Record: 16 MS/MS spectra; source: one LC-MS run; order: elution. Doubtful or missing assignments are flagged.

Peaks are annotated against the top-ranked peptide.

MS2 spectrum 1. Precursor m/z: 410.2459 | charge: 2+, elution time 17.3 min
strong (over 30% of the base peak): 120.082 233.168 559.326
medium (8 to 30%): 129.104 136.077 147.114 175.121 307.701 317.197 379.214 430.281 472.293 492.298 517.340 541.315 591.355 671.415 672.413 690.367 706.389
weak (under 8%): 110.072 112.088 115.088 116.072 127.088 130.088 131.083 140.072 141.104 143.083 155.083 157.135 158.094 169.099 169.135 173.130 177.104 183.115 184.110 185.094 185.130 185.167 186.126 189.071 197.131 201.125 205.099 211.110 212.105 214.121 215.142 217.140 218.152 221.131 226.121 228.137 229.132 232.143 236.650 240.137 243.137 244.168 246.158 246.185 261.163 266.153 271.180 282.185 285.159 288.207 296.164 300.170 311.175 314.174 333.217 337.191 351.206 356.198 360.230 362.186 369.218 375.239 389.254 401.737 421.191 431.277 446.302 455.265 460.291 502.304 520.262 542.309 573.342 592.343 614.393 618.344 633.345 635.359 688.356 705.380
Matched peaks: y1 (175.121), y2 (246.158), y3 (317.197), y4 (430.281), y5 (559.326), y6 (672.413), b2 (261.163), y1-17 (158.094), y2-17 (229.132), y3-17 (300.170), y5-18 (541.315), a2 (233.168), int(AA-28) (115.088), int(AA) (143.083), int(IA-28) (157.135), int(IA) (185.130), int(IE-28) (215.142), int(IE) (243.137), int(EIA-18) (296.164), int(EIA) (314.174), imm(R-17) (112.088), imm(F) (120.082)
What it could be:
1. FIEIAAR - 98%
Chemical formula: C38H62N10O10
Monoisotopic mass: 818.4650 Da
Bonds covered: 6 of 6
Residues whose order the peaks leave open: none

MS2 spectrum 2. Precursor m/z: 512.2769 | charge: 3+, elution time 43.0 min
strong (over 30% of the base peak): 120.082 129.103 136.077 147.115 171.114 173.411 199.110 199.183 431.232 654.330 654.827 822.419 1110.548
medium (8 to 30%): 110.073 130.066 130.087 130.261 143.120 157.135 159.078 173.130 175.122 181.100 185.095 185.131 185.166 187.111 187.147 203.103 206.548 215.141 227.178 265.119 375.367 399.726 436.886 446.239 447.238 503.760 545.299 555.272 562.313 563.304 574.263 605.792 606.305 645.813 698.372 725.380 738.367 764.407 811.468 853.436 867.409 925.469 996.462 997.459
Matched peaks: nothing assigned
What it could be: unassigned

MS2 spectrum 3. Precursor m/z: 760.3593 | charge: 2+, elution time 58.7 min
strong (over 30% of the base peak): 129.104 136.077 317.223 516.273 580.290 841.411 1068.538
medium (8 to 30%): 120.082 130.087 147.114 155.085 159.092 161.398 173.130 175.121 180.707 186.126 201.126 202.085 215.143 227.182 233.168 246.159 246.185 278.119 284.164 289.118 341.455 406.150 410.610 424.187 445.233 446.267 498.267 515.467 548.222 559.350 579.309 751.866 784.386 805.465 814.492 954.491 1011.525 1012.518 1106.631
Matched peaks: nothing assigned
What it could be: unknown

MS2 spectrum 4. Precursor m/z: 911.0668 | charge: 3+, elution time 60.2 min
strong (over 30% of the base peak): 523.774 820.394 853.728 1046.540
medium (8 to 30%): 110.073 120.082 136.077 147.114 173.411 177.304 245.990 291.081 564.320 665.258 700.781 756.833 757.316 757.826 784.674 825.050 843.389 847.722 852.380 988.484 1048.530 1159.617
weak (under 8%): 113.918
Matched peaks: nothing assigned
What it could be: none found

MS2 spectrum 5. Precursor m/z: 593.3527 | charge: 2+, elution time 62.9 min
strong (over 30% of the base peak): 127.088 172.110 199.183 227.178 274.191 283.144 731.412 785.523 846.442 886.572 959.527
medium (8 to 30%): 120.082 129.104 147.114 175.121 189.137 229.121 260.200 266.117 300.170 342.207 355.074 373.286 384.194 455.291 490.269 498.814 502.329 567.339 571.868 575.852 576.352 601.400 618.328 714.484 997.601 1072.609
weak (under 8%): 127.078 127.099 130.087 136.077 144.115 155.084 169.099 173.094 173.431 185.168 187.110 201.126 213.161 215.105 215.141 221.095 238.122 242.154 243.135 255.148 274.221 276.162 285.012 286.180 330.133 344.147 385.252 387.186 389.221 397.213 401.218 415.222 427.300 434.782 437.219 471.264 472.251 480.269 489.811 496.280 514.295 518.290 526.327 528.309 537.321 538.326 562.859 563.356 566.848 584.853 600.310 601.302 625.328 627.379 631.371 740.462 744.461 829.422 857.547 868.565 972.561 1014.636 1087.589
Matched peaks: nothing assigned
What it could be: none found

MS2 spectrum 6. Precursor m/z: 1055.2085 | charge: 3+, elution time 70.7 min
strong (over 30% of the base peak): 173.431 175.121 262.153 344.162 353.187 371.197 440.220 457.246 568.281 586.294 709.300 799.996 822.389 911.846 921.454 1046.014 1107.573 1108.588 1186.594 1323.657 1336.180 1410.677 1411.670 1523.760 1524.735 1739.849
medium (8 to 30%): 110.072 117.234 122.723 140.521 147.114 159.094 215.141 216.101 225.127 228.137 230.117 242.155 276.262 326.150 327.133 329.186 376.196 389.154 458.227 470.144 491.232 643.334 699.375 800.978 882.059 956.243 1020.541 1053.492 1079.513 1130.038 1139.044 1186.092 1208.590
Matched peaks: nothing assigned
What it could be: unknown

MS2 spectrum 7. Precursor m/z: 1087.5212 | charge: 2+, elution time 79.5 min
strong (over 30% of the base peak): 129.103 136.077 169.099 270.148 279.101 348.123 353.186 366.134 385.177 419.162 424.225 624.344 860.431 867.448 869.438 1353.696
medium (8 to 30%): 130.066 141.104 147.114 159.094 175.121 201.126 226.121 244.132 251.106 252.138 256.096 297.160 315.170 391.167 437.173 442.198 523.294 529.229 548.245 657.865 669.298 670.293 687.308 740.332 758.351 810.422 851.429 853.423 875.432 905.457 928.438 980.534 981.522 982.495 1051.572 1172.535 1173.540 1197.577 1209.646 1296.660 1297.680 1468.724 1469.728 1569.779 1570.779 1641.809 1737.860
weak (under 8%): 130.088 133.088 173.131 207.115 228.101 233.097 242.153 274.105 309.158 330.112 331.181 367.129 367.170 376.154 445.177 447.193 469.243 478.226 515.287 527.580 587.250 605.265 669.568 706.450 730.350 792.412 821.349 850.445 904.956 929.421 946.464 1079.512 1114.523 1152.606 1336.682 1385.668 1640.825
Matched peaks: nothing assigned
What it could be: unidentified

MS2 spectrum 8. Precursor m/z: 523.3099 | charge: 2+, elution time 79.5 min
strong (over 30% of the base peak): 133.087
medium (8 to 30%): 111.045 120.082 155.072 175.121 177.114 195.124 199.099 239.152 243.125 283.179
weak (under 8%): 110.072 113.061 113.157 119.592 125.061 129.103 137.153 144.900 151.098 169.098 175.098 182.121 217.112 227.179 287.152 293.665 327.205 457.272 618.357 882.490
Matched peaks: nothing assigned
What it could be: no confident match

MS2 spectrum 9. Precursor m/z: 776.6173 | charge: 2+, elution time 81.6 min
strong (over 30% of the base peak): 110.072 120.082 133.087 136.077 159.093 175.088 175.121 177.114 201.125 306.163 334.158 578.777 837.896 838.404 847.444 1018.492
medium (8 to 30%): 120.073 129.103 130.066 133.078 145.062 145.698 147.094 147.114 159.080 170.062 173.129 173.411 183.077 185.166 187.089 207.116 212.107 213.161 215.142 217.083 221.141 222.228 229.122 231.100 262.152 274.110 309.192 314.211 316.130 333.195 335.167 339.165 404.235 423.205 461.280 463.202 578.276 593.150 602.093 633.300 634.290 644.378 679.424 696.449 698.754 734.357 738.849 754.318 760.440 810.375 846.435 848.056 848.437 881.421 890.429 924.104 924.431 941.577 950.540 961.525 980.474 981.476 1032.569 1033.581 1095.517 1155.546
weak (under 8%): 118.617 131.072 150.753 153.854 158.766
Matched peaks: nothing assigned
What it could be: no peptide assigned

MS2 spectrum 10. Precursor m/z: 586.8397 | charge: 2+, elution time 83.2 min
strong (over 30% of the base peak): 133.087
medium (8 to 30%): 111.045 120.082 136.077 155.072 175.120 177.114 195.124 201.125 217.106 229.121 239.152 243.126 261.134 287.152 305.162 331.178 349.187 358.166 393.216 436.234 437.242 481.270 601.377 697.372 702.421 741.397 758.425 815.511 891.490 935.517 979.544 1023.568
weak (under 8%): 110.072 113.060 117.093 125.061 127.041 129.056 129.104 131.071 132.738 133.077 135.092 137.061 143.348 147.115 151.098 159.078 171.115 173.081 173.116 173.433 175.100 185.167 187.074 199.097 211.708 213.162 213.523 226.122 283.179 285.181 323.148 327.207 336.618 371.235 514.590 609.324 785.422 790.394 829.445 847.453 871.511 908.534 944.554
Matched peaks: y1 (175.120), y5 (702.421), y6 (815.511), y7 (944.554), b2 (229.121), b3 (358.166), a2 (201.125)
What it could be:
1. VEELQRSRR - 35%

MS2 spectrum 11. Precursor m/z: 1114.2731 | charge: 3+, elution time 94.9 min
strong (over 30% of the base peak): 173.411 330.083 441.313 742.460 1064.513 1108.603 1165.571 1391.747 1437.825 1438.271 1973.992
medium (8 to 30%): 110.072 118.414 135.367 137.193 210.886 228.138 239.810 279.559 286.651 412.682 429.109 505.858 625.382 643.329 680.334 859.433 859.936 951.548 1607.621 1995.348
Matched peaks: nothing assigned
What it could be: not identified

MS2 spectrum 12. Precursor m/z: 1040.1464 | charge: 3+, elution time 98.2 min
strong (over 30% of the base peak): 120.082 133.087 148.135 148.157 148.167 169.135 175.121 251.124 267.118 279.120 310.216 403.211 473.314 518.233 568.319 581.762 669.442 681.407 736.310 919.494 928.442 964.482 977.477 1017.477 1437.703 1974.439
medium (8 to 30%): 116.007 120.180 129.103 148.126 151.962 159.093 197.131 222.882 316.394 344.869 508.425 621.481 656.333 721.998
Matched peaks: nothing assigned
What it could be: unidentified

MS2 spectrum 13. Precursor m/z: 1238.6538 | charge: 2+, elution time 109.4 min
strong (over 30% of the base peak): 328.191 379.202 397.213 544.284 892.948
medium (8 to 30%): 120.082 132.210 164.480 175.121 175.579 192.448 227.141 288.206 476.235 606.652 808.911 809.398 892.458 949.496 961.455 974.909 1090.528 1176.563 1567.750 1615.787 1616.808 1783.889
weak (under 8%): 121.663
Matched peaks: nothing assigned
What it could be: unidentified

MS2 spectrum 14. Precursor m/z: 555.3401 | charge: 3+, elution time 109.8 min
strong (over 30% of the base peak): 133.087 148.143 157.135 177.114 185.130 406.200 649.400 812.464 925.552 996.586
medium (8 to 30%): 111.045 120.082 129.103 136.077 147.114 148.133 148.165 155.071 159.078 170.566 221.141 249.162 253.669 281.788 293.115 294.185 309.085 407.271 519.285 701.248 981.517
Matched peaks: nothing assigned
What it could be: unidentified

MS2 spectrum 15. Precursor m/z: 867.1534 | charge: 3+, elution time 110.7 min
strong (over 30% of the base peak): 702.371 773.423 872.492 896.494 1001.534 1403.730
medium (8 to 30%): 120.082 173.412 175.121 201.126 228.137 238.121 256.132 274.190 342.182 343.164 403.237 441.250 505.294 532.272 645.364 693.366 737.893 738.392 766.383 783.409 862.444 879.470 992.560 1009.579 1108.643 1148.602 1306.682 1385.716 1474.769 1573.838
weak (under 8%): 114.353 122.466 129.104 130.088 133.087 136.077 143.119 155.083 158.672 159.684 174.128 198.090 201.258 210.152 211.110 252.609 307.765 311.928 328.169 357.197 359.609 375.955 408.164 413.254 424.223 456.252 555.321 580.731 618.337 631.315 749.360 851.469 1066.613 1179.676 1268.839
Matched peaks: nothing assigned
What it could be: no confident match

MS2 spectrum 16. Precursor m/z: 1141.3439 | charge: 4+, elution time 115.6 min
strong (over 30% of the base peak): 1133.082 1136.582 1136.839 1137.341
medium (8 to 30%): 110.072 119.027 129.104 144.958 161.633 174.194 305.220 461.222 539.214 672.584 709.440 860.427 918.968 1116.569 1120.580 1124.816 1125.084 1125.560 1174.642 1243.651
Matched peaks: nothing assigned
What it could be: unassigned

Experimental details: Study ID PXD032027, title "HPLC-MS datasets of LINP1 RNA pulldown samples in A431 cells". Organism of origin: Homo sapiens. RNA pulldown with the long noncoding RNA LINP1 was used to identify proteins binding LINP1 in A431 cutaneous squamous cell carcinoma cells, with EGFP RNA pulldown as a control for non-specific binding. The study links LINP1 to eIF2α and the unfolded protein response. Conditions of this sample: strain: A431; extract: RNA pulldown, in-gel tryptic digest. Proteins were digested with trypsin. The instrument in this experiment was Orbitrap Fusion; ions were fragmented by HCD.